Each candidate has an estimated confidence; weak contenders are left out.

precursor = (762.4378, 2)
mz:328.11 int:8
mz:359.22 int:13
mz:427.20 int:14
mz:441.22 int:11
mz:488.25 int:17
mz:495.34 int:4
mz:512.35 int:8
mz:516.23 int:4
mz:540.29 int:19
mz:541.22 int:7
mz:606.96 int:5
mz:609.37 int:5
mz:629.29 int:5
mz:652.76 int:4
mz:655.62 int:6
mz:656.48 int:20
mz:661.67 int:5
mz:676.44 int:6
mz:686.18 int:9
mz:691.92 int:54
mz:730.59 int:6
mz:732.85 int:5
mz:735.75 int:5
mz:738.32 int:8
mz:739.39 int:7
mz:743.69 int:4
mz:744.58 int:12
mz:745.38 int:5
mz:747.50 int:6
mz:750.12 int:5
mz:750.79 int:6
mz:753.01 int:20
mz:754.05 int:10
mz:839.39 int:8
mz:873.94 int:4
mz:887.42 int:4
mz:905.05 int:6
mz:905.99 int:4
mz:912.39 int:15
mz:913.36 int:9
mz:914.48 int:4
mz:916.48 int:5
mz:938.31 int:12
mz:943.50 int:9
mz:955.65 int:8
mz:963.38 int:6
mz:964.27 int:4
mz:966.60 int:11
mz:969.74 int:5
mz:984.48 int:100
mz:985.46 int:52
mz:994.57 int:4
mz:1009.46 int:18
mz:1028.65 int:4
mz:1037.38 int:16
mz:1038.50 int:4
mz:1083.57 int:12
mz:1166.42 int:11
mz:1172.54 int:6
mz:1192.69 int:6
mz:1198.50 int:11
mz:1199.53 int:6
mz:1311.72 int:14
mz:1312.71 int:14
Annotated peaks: 629.29 y5, 887.42 y7 +EE, 984.48 y8 +P, 1083.57 y9 +V, 1198.50 y10 +D, 1311.72 y11 +L, 656.48 y11++, 441.22 b4, 540.29 b5 +V, 994.57 b9, 609.37 a6, 1192.69 a11, 541.22 b5 13C, 985.46 y8 13C, 1199.53 y10 13C, 1312.71 y11 13C
Rank 1: IVLDVPEEVLIER
ID confidence: 99%
Modified residues: none
Chemical formula: C69H118N16O22
Calculated mass: 1522.8607 Da
Precursor mass error: +0.3 ppm
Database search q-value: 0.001
Protein: adenylate kinase (KP509_13G038800, A0A8T2TKA4)
Measured neutral mass: 1522.861 Da
Order not shown by the fragments: I1-V2, L10-R13

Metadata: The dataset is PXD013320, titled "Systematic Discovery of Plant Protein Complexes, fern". The specimen is from Ceratopteris richardii. Sample details: run type: fraction series; material: frond extract; extract: native extract, size exclusion chromatography. The protein sample was treated with trypsin for digestion. Instrument | Orbitrap Fusion. Fragment masses are of low resolution, good to about 0.5 m/z.